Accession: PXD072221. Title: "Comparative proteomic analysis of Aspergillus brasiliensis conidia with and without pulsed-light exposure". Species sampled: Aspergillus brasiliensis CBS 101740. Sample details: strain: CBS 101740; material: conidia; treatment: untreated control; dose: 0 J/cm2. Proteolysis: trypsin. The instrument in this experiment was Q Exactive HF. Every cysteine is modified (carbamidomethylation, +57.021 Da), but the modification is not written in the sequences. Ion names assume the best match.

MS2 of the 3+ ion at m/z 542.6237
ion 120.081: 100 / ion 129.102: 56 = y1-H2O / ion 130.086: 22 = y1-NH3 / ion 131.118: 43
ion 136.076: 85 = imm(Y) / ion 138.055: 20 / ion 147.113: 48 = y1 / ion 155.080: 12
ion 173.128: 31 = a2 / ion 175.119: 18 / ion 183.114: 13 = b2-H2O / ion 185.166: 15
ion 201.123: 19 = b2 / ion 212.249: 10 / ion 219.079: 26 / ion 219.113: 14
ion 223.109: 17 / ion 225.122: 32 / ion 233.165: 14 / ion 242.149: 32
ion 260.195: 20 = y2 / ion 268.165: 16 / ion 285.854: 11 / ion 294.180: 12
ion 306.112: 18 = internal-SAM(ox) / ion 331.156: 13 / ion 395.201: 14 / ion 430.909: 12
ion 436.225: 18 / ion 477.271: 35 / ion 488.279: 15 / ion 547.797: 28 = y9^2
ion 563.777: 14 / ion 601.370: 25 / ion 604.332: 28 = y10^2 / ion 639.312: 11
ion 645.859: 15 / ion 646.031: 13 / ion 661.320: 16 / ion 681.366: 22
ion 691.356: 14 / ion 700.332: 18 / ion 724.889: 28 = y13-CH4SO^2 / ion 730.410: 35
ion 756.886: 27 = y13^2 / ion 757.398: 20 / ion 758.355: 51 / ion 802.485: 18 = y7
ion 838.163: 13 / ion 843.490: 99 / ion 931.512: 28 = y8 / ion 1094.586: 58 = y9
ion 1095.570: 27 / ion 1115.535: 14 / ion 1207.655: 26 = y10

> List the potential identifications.
ISAM(ox)IYEETRGVLK
ID confidence: near certain, 99%

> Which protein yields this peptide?
Histone H4 (ASPBRDRAFT_64244, A0A1L9UPB4), residues 47 to 60 (not unique: other genes encoding it, 1).

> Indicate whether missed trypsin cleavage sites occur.
It contains 1, located after R10.

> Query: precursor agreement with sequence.
A theoretical m/z of 542.6238 puts the error at -0.1 ppm.